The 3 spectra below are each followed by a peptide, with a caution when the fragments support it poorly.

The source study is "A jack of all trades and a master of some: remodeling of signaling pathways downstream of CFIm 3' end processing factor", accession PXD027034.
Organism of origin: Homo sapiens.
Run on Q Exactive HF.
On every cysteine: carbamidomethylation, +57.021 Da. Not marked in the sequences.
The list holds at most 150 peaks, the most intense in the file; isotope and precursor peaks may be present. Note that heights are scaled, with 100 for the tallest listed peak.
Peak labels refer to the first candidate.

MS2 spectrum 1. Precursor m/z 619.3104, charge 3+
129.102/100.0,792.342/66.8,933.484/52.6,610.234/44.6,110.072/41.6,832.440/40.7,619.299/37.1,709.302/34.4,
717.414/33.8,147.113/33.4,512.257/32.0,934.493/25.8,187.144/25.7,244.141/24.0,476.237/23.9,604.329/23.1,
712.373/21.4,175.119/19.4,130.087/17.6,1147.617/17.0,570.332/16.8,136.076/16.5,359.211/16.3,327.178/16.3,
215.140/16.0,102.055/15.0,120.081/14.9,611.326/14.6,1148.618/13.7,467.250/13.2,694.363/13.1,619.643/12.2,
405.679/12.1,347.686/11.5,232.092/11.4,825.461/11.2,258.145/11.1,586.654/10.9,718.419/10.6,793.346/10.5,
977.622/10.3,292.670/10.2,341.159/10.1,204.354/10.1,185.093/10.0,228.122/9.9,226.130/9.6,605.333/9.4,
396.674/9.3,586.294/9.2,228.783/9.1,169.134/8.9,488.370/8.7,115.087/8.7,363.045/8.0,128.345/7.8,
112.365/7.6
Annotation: y1 at 147.113, y4 at 476.237, y5 at 604.329, y6 at 717.414, y6^2 at 359.211, y7 at 832.440, y8 at 933.484, y8^2 at 467.250, y10 at 1147.617, b2 at 244.141, b5 at 610.234, b6 at 709.302, b7^2 at 405.679, y1-H2O at 129.102, y1-NH3 at 130.087, y2-H2O at 258.145, b2-H2O at 226.130, b3-H3PO4 at 327.178, b4-H3PO4^2 at 228.122, b5-H3PO4 at 512.257, b6-H3PO4 at 611.326, b7-H3PO4 at 712.373, b7-H2O at 792.342, b7-H2O^2 at 396.674, b8-H3PO4 at 825.461, precursor-H3PO4^3 at 586.654, internal TL-CO at 187.144, internal TL at 215.140, imm. E at 102.055, y5 13C at 605.333, y6 13C at 718.419, b7-H2O 13C at 793.346, y8 13C at 934.493, y10 13C at 1148.618
ID: RST(+79.97)QGVTLTDLKEAEK (moderate) / RS(+79.97)TQGVTLTDLKEAEK (very weak)

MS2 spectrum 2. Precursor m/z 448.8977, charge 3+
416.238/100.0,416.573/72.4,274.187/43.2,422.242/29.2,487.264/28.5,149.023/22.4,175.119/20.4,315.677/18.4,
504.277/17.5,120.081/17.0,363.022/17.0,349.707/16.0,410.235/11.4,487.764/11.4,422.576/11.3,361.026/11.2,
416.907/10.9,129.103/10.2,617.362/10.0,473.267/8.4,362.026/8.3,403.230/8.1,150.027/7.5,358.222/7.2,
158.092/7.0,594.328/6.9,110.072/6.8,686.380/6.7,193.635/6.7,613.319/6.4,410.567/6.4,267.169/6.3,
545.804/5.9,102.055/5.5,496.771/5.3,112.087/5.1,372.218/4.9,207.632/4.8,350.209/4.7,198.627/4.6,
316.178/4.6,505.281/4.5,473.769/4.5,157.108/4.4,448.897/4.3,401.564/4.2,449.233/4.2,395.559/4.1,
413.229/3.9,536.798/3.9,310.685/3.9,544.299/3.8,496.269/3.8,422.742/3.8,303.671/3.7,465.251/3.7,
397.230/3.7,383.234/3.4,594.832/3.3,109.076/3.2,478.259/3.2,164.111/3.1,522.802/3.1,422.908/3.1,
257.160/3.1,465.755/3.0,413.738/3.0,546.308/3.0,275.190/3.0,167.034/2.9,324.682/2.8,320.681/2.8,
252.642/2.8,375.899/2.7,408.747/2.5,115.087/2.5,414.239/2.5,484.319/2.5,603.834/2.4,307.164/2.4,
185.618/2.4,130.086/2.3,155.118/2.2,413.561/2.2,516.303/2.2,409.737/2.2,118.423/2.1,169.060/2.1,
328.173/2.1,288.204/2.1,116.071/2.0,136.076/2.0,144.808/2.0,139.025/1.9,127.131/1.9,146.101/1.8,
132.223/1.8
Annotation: y1 at 175.119, y2 at 274.187, y3 at 403.230, y4 at 504.277, y4^2 at 252.642, y5 at 617.362, b2^2 at 157.108, b3^2 at 207.632, y1-NH3 at 158.092, y2-NH3 at 257.160, y6-H3PO4 at 686.380, y9-H3PO4^2 at 545.804, b3-NH3 at 397.230, b3-H2O^2 at 198.627, b4-NH3 at 544.299, b5-H3PO4^2 at 315.677, b6-H3PO4^2 at 372.218, b9-H3PO4^2 at 536.798, precursor-H3PO4^3 at 416.238, precursor^3 at 448.897, imm. E at 102.055, imm. R-NH3 at 112.087, imm. F at 120.081, y2 13C at 275.190, b5-H3PO4^2 13C at 316.178, precursor-H3PO4^3 13C at 416.573, precursor-H3PO4^3 13C2 at 416.907, precursor^3 13C at 449.233, y4 13C at 505.281, y9-H3PO4^2 13C at 546.308
ID: RRTFS(+79.97)LTEVR (strong)
Modifications: phosphorylation on S5 | Bond coverage: 7 of 9 | Stretches of unproven order: F4-S5

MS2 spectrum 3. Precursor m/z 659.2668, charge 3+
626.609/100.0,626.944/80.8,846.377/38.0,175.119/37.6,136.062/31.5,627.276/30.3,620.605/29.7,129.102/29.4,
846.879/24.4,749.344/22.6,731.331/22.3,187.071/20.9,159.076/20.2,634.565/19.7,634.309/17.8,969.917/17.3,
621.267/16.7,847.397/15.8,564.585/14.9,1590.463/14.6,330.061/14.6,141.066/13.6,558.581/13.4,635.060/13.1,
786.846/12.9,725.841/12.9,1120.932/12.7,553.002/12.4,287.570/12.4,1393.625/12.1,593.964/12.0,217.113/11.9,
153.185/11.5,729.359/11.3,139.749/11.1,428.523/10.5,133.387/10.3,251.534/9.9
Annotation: no ion series assigned
ID: none found